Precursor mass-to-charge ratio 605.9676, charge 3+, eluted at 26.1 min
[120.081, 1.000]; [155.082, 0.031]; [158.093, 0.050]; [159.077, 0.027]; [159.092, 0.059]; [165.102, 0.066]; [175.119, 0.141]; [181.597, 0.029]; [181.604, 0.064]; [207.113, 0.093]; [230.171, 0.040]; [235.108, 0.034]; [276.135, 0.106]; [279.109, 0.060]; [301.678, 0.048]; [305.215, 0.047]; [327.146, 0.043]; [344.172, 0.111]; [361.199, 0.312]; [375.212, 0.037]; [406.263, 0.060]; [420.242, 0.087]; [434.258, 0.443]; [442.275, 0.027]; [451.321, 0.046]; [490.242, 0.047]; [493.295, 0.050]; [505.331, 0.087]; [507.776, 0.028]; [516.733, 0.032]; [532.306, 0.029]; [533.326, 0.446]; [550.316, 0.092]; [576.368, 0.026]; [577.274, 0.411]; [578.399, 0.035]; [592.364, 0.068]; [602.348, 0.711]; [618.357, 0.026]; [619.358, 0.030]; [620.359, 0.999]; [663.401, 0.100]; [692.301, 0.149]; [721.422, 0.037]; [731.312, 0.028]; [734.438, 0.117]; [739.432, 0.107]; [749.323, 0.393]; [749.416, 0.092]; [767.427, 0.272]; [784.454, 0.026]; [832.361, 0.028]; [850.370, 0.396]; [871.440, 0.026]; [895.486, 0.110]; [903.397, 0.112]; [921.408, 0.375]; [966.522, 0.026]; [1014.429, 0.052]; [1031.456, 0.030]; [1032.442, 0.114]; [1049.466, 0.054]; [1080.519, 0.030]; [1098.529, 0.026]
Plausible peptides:
* [TMTpro]-EVSFQATGDSEWR - very high, 99%
Formula: C73[13C]7H119N19[15N]2O27; Monoisotopic mass: 1814.8760 Da; Source protein: Complement component 1 Q subcomponent-binding protein, mitochondrial (C1qbp, O35658); Position in protein: 204-216; Protein's organism: Mus musculus; Residues whose order the peaks leave open: none
What each peak is: 175.119 y1; 361.199 y2; 490.242 y3; 577.274 y4; 692.301 y5; 749.323 y6; 850.370 y7; 921.408 y8; 1049.466 y9; 434.258 b1; 533.326 b2; 620.359 b3; 767.427 b4; 895.486 b5; 966.522 b6; 158.093 y1-NH3; 344.172 y2-NH3; 731.312 y6-H2O; 832.361 y7-H2O; 903.397 y8-H2O; 1031.456 y9-H2O; 1032.442 y9-NH3; 602.348 b3-H2O; 749.416 b4-H2O; 406.263 a1; 505.331 a2; 592.364 a3; 739.432 a4; 159.077 internal-TG; 207.113 internal-SF-CO; 235.108 internal-SF; 276.135 internal-FQ; 120.081 immonium F; 159.092 immonium W; 305.215 intact tag

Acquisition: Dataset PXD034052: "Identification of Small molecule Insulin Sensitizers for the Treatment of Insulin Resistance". The biological source of the sample is Mus musculus. Sample conditions: multiplex: pooled TMTpro-16plex channels of mixed experimental conditions. Enzyme used for proteolysis: trypsin. MS/MS on Orbitrap Eclipse, fragmentation by HCD.